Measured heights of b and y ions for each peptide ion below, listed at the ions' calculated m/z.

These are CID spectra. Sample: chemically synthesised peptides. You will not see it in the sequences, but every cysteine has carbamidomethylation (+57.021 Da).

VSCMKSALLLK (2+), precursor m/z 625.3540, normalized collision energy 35
260.197   1505 <y2>
322.721   215 <y6++>
347.138   968 <b3>
373.281   968 <y3>
382.675   323 <b7++>
386.768   430 <y7++>
439.217   215 <b8++>
452.288   1290 <y8++>
478.179   860 <b4>
486.365   860 <y4>
495.759   1183 <b9++>
532.304   7743 <y9++>
552.301   430 <b10++>
557.402   860 <y5>
575.820   9999 <y10++>
606.274   1183 <b5>
644.434   4409 <y6>
693.306   430 <b6>
764.343   538 <b7>
772.529   3654 <y7>
877.427   1612 <b8>
903.570   2903 <y8>
990.511   3979 <b9>
1063.600   1290 <y9>
1103.595   2903 <b10>
1150.632   215 <y10>

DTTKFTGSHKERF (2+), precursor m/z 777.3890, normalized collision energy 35
322.187   1600 <y2>
446.225   200 <b4>
451.230   1600 <y3>
554.780   700 <y9++>
579.325   1800 <y4>
593.293   2099 <b5>
618.828   2300 <y10++>
669.352   3501 <y11++>
694.341   3899 <b6>
716.384   2099 <y5>
719.875   7597 <y12++>
751.362   800 <b7>
803.416   1200 <y6>
838.394   100 <b8>
860.437   5600 <y7>
961.485   9398 <y8>
975.453   700 <b9>
1103.548   1000 <b10>
1108.553   9999 <y9>
1232.591   600 <b11>
1236.648   900 <y10>

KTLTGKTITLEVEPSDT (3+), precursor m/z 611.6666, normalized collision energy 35
230.150   200 <b2>
235.092   200 <y2>
419.177   1999 <y4>
422.269   200 <b8++>
444.282   100 <b4>
472.792   300 <b9++>
501.303   200 <b5>
529.334   700 <b10++>
548.220   600 <y5>
593.856   1200 <b11++>
629.398   600 <b6>
643.390   1999 <b12++>
647.288   200 <y6>
666.848   200 <y12++>
695.359   200 <y13++>
707.911   9999 <b13++>
730.446   200 <b7>
756.438   300 <b14++>
776.331   200 <y7>
799.954   3899 <b15++>
802.425   200 <y15++>
843.530   1400 <b8>
852.949   300 <y16++>
857.467   7499 <b16++>

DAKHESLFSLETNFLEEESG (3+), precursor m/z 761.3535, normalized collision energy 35
292.114   200 <y3>
391.196   200 <b7++>
421.157   300 <y4>
464.730   800 <b8++>
508.246   400 <b9++>
550.199   300 <y5>
564.788   1300 <b10++>
581.268   200 <b5>
629.309   2600 <b11++>
663.283   500 <y6>
668.300   600 <b6>
679.833   1000 <b12++>
736.854   7001 <b13++>
781.384   200 <b7>
810.352   1899 <y7>
866.931   3100 <b15++>
924.395   500 <y8>
928.452   300 <b8>
931.452   4699 <b16++>
984.447   100 <y17++>
995.973   3501 <b17++>
1015.484   200 <b9>
1025.442   1000 <y9>
1060.495   9999 <b18++>
1154.485   600 <y10>
1267.569   200 <y11>
1354.601   200 <y12>

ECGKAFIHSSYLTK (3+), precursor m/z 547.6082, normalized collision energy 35
248.160   833 <y2>
418.219   5414 <y7++>
472.226   833 <b8++>
474.761   833 <y8++>
475.197   417 <b4>
515.742   417 <b9++>
524.308   833 <y4>
583.814   2084 <y10++>
611.340   2084 <y5>
647.861   417 <y11++>
676.372   7084 <y12++>
698.372   9999 <y6>
747.856   2084 <b13++>
756.387   417 <y13++>
835.431   2500 <y7>

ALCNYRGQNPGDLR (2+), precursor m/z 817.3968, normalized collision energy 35
288.203   3999 <y2>
557.304   600 <y5>
588.299   100 <y10++>
616.285   200 <b11++>
622.265   100 <b5>
671.347   200 <y6>
725.336   200 <y12++>
730.341   100 <b13++>
778.366   400 <b6>
781.878   100 <y13++>
799.406   900 <y7>
856.427   800 <y8>
963.447   200 <b8>
1077.489   900 <b9>
1346.591   9999 <b12>
1459.675   300 <b13>

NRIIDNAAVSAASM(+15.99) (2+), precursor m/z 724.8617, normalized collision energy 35
253.085   1400 <y2>
271.151   100 <b2>
324.122   1200 <y3>
384.235   200 <b3>
395.159   600 <y4>
482.192   4599 <y5>
484.270   100 <b9++>
497.319   900 <b4>
527.786   200 <b10++>
563.304   400 <b11++>
581.260   1300 <y6>
598.823   700 <b12++>
612.346   800 <b5>
642.339   700 <b13++>
652.297   700 <y7>
667.840   200 <y13++>
797.426   1000 <b7>
837.377   300 <y9>
868.464   1999 <b8>
952.404   600 <y10>
967.532   9999 <b9>
1054.564   1600 <b10>
1065.488   200 <y11>
1125.601   2099 <b11>
1178.572   200 <y12>
1196.638   3000 <b12>
1283.670   900 <b13>

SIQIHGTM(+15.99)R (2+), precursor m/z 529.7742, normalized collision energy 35
175.119   200 <y1>
201.123   1300 <b2>
309.145   700 <y5++>
322.154   200 <y2>
329.182   4599 <b3>
365.687   400 <y6++>
423.202   700 <y3>
429.716   3899 <y7++>
442.266   1600 <b4>
480.223   7201 <y4>
486.258   700 <y8++>
579.325   3200 <b5>
617.282   9999 <y5>
636.346   600 <b6>
730.366   4899 <y6>
737.394   300 <b7>
858.425   2400 <y7>
884.429   500 <b8>

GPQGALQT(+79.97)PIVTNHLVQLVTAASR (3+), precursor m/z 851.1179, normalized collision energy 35
253.140   100 <y5++>
262.151   200 <y2>
283.140   600 <b3>
333.188   500 <y3>
340.162   500 <b4>
359.216   200 <y7++>
404.225   800 <y4>
411.199   1600 <b5>
423.246   300 <y8++>
472.780   400 <y9++>
505.273   2700 <y5>
524.283   1999 <b6>
529.322   300 <y10++>
597.851   1100 <y11++>
604.341   3100 <y6>
652.341   1899 <b7>
654.873   1000 <y12++>
705.397   2500 <y13++>
717.425   3798 <y7>
747.859   3401 <b14++>
754.931   2700 <y14++>
804.401   3100 <b15++>
811.473   1200 <y15++>
833.355   7699 <b8>
845.484   600 <y8>
859.999   5600 <y16++>
917.964   1200 <b17++>
930.408   300 <b9>
944.552   6899 <y9>
950.506   3200 <y17++>
974.506   1100 <b18++>
1014.536   700 <y18++>
1024.040   900 <b19++>
1043.492   300 <b10>
1057.636   4399 <y10>
1071.078   5297 <y19++>
1074.564   800 <b20++>
1106.596   3200 <y20++>
1110.083   400 <b21++>
1135.107   9999 <y21++>
1142.561   800 <b11>
1145.601   1000 <b22++>
1189.117   200 <b23++>
1194.695   1300 <y11>
1199.136   400 <y22++>
1243.608   200 <b12>
1247.662   200 <y23++>
1308.738   600 <y12>
1357.651   500 <b13>
1409.786   800 <y13>
1508.854   200 <y14>
1718.991   200 <y16>

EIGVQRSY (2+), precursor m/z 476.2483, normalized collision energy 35
182.081   1400 <y1>
243.134   600 <b2>
269.113   1100 <y2>
277.140   100 <y4++>
300.155   100 <b3>
326.674   300 <y5++>
355.185   1200 <y6++>
385.711   600 <b7++>
399.224   500 <b4>
411.727   200 <y7++>
425.214   3100 <y3>
527.282   100 <b5>
553.273   9999 <y4>
652.341   300 <y5>
683.383   200 <b6>
709.363   3300 <y6>
770.416   500 <b7>

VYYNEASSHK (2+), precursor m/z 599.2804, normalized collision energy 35
263.139   2300 <b2>
265.140   100 <y5++>
371.204   200 <y3>
426.202   300 <b3>
458.236   300 <y4>
468.215   6401 <y8++>
526.228   300 <b9++>
529.273   200 <y5>
540.245   600 <b4>
549.746   6801 <y9++>
658.315   200 <y6>
740.325   200 <b6>
772.358   800 <y7>
935.422   9999 <y8>
1051.448   100 <b9>
1098.485   500 <y9>

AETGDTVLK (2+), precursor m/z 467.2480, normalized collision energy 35
201.087   3200 <b2>
302.135   800 <b3>
367.208   400 <y7++>
632.361   1600 <y6>
733.409   9999 <y7>
787.383   400 <b8>